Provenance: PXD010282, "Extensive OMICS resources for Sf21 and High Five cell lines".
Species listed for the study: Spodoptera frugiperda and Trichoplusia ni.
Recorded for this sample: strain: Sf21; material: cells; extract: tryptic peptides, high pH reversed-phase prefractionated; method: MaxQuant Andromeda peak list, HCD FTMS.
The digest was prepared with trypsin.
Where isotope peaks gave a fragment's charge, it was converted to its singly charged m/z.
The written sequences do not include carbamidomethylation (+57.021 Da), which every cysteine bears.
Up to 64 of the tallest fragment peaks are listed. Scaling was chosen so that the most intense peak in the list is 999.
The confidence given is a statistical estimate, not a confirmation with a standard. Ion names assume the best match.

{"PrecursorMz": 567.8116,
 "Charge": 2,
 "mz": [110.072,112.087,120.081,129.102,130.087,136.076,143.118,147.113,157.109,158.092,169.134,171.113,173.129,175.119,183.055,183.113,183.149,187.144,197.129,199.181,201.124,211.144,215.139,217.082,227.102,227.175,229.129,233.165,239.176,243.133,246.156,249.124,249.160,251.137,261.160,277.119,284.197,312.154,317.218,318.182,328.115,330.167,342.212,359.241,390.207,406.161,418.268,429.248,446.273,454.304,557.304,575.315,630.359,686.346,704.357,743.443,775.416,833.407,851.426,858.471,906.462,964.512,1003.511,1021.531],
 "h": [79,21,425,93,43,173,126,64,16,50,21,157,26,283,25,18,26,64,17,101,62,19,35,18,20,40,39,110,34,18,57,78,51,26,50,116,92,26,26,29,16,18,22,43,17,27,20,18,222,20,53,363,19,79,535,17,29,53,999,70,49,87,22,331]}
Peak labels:
175.12,y(1)
246.16,y(2)
359.24,y(3)
446.27,y(4)
575.32,y(5)
704.36,y(6)
851.43,y(7)
964.51,y(8)
1021.53,y(9)
171.11,b(2)
284.20,b(3)
157.11,y(1)-H2O
158.09,y(1)-NH3
229.13,y(2)-NH3
342.21,y(3)-NH3
429.25,y(4)-NH3
557.30,y(5)-H2O
686.35,y(6)-H2O
143.12,a(2)
173.13,int(SL-CO)
183.11,int(SL-H2O)
201.12,int(SL)
217.08,int(ES)
233.17,int(IF-CO)
249.12,int(FE-CO)
261.16,int(IF)
277.12,int(FE)
312.15,int(ESL-H2O)
318.18,int(GIF)
330.17,int(ESL)
406.16,int(FEE)
112.09,imm R-NH3
120.08,imm F
Peptide call: LGIFEESLAR
Posterior probability: 99%
Other candidates: n/a
Modifications: none; Formula: C51H83N13O16; Order taken from the database: none